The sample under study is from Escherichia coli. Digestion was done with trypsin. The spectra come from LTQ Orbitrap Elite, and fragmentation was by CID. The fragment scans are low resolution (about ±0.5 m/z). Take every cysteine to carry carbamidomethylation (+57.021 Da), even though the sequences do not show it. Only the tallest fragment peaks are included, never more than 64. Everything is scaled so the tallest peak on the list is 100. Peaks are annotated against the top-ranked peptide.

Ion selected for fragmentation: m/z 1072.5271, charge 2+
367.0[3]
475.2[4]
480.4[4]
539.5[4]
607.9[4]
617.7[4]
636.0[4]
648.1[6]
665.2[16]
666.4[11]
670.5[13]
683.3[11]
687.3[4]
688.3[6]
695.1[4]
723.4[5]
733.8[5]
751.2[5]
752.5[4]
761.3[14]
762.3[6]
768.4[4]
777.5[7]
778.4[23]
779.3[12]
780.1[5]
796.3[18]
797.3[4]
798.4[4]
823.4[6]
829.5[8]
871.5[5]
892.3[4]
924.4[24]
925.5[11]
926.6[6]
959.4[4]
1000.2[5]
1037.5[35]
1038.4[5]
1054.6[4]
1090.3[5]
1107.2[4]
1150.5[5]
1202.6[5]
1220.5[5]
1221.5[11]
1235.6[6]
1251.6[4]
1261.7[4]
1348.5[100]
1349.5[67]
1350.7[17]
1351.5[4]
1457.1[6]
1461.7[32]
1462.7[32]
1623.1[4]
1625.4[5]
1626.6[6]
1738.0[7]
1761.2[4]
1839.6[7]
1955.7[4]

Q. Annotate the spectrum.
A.
1348.5,y(12)
1349.5,y(12) M+1
1037.5,y(9)
1462.7,y(13) M+1
1461.7,y(13)
924.4,y(8)
778.4,b(7)-H2O
796.3,b(7)
665.2,b(6)-H2O
925.5,y(8) M+1
683.3,b(6)
823.4,y(7)
1220.5,b(11)
1038.4,y(9) M+1
1150.5,y(10)
1202.6,b(11)-H2O
768.4,a(7)
1251.6,y(11)
797.3,b(7) M+1

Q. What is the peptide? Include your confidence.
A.
1. SGCTNYLPTLITTSDELMK, 0.99

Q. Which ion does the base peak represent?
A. m/z 1348.5 is identified as y(12), representing the last 12 residues (PTLITTSDELMK), charge 1+.

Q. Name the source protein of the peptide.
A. N-acetylglucosamine-6-phosphate deacetylase (nagA, P0AF19), residues 90 to 108.